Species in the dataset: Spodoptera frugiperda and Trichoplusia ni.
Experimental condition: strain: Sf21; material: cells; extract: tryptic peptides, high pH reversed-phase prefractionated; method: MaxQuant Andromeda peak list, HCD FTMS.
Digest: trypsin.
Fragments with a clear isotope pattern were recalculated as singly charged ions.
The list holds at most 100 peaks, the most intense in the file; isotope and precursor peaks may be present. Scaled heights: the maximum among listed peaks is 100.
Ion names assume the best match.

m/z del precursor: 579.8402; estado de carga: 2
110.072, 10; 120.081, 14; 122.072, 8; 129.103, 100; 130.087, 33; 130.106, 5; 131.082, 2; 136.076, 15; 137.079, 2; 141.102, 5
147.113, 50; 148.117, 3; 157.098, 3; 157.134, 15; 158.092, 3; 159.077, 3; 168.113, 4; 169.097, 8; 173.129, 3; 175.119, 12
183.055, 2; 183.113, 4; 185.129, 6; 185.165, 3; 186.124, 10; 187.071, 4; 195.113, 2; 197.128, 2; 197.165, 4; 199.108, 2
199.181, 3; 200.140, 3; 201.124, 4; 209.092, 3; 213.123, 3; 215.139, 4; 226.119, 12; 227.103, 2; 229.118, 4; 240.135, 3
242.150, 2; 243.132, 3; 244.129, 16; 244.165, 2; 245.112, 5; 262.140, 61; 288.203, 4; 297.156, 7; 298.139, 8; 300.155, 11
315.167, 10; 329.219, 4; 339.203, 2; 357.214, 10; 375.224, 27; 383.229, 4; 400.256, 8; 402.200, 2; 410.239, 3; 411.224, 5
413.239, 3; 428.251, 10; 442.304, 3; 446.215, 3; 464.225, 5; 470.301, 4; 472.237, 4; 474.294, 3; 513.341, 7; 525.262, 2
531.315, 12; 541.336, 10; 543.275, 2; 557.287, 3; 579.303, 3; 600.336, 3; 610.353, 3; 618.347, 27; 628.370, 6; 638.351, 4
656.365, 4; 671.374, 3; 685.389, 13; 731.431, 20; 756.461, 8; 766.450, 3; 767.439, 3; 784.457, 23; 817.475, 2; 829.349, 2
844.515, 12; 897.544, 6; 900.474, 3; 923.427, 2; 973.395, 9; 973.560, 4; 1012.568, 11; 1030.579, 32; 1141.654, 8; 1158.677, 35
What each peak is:
mz,ion
147.113,y1
262.140,y2
375.224,y3
474.294,y4
531.315,y5
618.347,y6
731.431,y7
844.515,y8
973.560,y9
1030.579,y10
186.124,b2
315.167,b3
428.251,b4
541.336,b5
628.370,b6
685.389,b7
784.457,b8
897.544,b9
1012.568,b10
129.103,y1-H2O
130.087,y1-NH3
244.129,y2-H2O
245.112,y2-NH3
357.214,y3-H2O
600.336,y6-H2O
168.113,b2-H2O
169.097,b2-NH3
297.156,b3-H2O
298.139,b3-NH3
410.239,b4-H2O
411.224,b4-NH3
610.353,b6-H2O
766.450,b8-H2O
400.256,a4
513.341,a5
756.461,a8
1158.677,precursor
157.098,int. GV
159.077,int. GE-CO
173.129,int. LS-CO
183.113,int. LS-H2O
187.071,int. GE
201.124,int. LS
215.139,int. EL-CO
229.118,int. LD
243.132,int. EL
300.155,int. GEL
413.239,int. GELL
130.106,y1-H2O isotope
148.117,y1 isotope
Peptide: KGELLSGVLDK [almost certain, 99%]
Modifications: none
Elemental formula: C51H91N13O17
Mass error: +0.2 ppm
Backbone bonds with an ion: 10 of 10
Precursor neutral mass: 1157.666 Da
Stretches of unproven order: none